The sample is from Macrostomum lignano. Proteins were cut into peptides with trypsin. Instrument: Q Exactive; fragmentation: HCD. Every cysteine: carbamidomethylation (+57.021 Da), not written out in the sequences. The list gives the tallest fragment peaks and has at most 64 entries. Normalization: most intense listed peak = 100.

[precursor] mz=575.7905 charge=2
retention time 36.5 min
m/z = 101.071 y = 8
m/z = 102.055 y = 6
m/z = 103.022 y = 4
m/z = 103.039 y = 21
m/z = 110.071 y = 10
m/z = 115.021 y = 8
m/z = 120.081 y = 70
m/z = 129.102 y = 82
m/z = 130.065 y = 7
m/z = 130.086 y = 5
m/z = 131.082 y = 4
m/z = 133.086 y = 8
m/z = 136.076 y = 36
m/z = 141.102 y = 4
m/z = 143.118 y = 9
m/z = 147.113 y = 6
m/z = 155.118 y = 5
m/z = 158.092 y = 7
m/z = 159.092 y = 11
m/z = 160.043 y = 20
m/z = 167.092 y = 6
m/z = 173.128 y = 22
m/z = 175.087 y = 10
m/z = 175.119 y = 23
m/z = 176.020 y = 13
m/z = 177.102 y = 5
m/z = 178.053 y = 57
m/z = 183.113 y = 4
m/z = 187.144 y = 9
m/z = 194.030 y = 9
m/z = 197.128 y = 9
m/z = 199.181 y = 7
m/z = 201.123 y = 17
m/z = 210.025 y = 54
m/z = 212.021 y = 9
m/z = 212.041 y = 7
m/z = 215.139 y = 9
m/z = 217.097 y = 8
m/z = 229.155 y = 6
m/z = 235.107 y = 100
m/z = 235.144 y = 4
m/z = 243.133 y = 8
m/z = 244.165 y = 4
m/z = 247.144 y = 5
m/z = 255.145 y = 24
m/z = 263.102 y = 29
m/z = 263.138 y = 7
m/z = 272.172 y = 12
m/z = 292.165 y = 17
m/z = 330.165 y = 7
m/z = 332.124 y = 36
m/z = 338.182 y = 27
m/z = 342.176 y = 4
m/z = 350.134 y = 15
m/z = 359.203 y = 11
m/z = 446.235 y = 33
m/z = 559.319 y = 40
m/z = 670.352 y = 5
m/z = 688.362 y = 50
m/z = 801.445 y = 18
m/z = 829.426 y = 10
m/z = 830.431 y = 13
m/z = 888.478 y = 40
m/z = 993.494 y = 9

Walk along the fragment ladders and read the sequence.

The precursor ion at m/z 575.7905 carries charge 2+, so its neutral mass is 1149.566 Da.

y fragments, read from the C-terminus, starting with one water and one proton (19.018):
y1 175.119: +156.101 = R
y2 272.172: +97.053 = P
y3 359.203: +87.031 = S
y4 446.235: +87.032 = S
y5 559.319: +113.084 = L/I
y6 688.362: +129.043 = E
y7 801.445: +113.083 = L/I
y8 888.478: +87.033 = S
From the last y ion up to MH+: 262.10 = tentatively D + F, or M + M, order unknown

The b series goes from the N-terminus, and its starting value is a proton (1.007):
b2 263.102: +262.095 = tentatively D + F, or M + M, order unknown
b3 350.134: +87.032 = S

That gives [262.095]SLELSSPR; these steps do not settle the rest. Each L may be isoleucine.

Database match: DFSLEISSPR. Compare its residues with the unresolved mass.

262.095: DF, 262.095 by calculation
Its calculated mass is 1149.567 Da, and the precursor gives 1149.566.

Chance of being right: 99%
What each peak is:
102.055	Imm-E
120.081	Imm-F
158.092	y1-NH3+
173.128	internal SL-CO
175.119	y1+
183.113	internal SL-H2O
201.123	internal SL
215.139	internal LE-CO
235.107	a2+
243.133	internal LE
255.145	y2-NH3+
263.102	b2+
272.172	y2+
330.165	internal SLE
332.124	b3-H2O+
342.176	y3-NH3+
350.134	b3+
359.203	y3+
446.235	y4+
559.319	y5+
670.352	y6-H2O+
688.362	y6+
801.445	y7+
888.478	y8+